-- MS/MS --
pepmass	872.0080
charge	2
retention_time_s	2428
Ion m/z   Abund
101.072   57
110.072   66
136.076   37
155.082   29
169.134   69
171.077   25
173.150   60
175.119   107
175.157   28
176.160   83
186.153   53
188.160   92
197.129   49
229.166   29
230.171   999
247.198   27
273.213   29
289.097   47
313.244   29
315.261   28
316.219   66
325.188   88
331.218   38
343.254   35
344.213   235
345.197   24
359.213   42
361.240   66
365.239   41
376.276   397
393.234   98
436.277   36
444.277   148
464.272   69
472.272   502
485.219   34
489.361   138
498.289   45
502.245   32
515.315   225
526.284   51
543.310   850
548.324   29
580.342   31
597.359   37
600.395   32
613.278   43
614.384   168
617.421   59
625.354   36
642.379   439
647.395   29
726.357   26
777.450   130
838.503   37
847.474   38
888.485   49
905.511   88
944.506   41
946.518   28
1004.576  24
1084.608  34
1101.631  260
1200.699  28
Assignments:
Imm-Q 101.072
internal VP-CO 169.134
internal VP 197.129
tag ion 230.171
internal QC(+57.02) 289.097
a(1) 316.219
internal PVQ 325.188
b(1) 344.213
y(1) 376.276
a(2) 444.277
b(2) 472.272
internal PVQC(+57.02) 485.219
y(2) 489.361
a(3) 515.315
b(3)-NH3 526.284
b(3) 543.310
y(3)-NH3 600.395
internal PVQC(+57.02)Q 613.278
a(4) 614.384
y(3) 617.421
b(4)-NH3 625.354
b(4) 642.379
internal PVQC(+57.02)QL 726.357
y(4) 777.450
b(6) 838.503
y(5)-NH3 888.485
y(5) 905.511
y(6) 1004.576
y(7)-NH3 1084.608
y(7) 1101.631
y(8) 1200.699
Best match: (+229.16)-NQAVPVQC(+57.02)QLK(+229.16)
Probability correct: 0.99
Backbone bonds with an ion: 10 of 10; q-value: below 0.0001; Residues whose order the peaks leave open: none

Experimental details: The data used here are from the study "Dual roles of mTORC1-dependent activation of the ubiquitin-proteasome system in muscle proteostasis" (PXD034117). The sample derives from Mus musculus. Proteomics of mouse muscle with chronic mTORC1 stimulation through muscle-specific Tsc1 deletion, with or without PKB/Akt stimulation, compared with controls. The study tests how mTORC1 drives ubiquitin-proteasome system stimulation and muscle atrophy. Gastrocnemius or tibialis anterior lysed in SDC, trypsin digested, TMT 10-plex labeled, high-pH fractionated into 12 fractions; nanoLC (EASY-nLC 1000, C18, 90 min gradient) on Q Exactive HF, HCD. The sample: material: skeletal muscle. Proteins were digested with trypsin. Acquisition instrument: Q Exactive HF.